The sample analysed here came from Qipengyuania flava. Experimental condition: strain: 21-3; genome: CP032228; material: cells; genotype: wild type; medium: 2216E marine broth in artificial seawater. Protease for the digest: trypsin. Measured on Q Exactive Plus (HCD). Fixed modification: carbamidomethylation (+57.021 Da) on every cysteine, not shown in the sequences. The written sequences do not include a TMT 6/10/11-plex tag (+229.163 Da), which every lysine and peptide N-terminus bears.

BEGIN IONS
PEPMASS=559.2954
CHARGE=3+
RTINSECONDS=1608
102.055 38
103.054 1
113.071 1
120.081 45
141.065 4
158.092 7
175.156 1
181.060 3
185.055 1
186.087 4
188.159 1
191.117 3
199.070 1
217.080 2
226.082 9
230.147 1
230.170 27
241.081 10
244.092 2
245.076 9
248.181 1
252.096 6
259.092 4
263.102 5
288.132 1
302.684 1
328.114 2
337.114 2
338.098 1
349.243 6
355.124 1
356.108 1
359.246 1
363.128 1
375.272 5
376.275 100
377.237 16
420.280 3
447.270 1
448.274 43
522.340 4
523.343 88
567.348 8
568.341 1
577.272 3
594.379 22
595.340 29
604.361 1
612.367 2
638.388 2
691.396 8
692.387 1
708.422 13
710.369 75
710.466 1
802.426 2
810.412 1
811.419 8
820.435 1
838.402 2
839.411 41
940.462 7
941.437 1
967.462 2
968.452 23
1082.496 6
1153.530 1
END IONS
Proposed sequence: FAFDEENAFK
Certainty: 99%
Formula: C73[13C]8H116N14[15N]2O22 | Intensity explained: 91% | Backbone bonds with an ion: 9 of 9 | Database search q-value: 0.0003 | Protein's organism: Qipengyuania flava | Measured neutral mass: 1674.864 Da
Matched peaks: 102.055 (imm. E), 120.081 (imm. F), 158.092 (int NA-CO), 186.087 (int NA), 217.080 (int DE-CO), 226.082 (int EN-H2O), 230.170 (whole tag), 241.081 (int EE-H2O), 244.092 (int EN), 245.076 (int DE), 259.092 (int EE), 263.102 (int FD), 349.243 (a1), 359.246 (y1-NH3), 376.275 (y1), 377.237 (b1), 420.280 (a2), 448.274 (b2), 523.343 (y2), 567.348 (a3), 594.379 (y3), 595.340 (b3), 691.396 (y4-NH3), 708.422 (y4), 710.369 (b4), 811.419 (a5), 820.435 (y5-NH3), 839.411 (b5), 940.462 (a6), 968.452 (b6), 1082.496 (b7), 1153.530 (b8)